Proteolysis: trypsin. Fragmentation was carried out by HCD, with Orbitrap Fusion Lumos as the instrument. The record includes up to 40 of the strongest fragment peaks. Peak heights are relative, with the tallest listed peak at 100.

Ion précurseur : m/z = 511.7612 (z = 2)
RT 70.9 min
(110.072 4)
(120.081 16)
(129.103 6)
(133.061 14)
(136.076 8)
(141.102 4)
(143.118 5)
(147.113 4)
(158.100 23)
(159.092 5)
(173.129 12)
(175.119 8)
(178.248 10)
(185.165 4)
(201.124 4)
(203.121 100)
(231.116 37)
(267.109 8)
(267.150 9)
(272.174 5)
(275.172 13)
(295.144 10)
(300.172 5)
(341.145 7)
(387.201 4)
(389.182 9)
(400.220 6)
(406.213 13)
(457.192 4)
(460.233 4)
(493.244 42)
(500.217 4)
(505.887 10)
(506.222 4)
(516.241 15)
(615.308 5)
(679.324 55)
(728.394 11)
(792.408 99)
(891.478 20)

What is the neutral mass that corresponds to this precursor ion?
The neutral mass is 1021.508 Da, from (m/z − 1.00728) × 2.

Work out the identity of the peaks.
147.113: y1, 275.172: y3, 406.213: y4, 493.244: y5, 679.324: y6, 792.408: y7, 891.478: y8, 231.116: b2, 129.103: y1-18, 201.124: y2-17, 389.182: y4-17, 203.121: a2, 272.174: internal-LW-28, 300.172: internal-LW, 387.201: internal-LWS, 159.092: W immonium

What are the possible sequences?
1. MVLWSMGAK [99%]

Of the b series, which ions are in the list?
b2.

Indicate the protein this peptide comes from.
Protease HtpX homolog (htpX, Q2RKK7), residues 61 to 69; number of other genes with the same peptide: 1.

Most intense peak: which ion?
The m/z 203.121 peak is a2, meaning the first 2 residues (MV), charge 1+, minus CO.

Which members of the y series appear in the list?
y1, y3, y4, y5, y6, y7 and y8.